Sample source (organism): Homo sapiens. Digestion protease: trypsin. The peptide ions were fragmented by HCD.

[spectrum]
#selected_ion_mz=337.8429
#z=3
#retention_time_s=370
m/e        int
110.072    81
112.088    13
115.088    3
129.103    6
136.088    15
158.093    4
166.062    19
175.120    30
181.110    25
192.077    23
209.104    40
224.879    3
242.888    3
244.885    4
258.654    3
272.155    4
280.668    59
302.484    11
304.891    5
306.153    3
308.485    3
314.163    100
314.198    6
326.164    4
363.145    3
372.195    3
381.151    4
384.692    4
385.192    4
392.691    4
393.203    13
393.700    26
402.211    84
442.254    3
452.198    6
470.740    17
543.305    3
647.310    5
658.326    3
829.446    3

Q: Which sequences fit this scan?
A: AHQDTQRR - firm

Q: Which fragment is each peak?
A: 175.120 [y1]; 280.668 [y4++]; 402.211 [y6++]; 470.740 [y7++]; 314.163 [y7+++]; 209.104 [b2]; 158.093 [y1-NH3]; 314.198 [y2-NH3]; 442.254 [y3-NH3]; 543.305 [y4-NH3]; 272.155 [y4-NH3++]; 658.326 [y5-NH3]; 393.203 [y6-H2O++]; 393.700 [y6-NH3++]; 181.110 [a2]; 381.151 [int. HQD]; 110.072 [immonium H]; 112.088 [immonium R-NH3]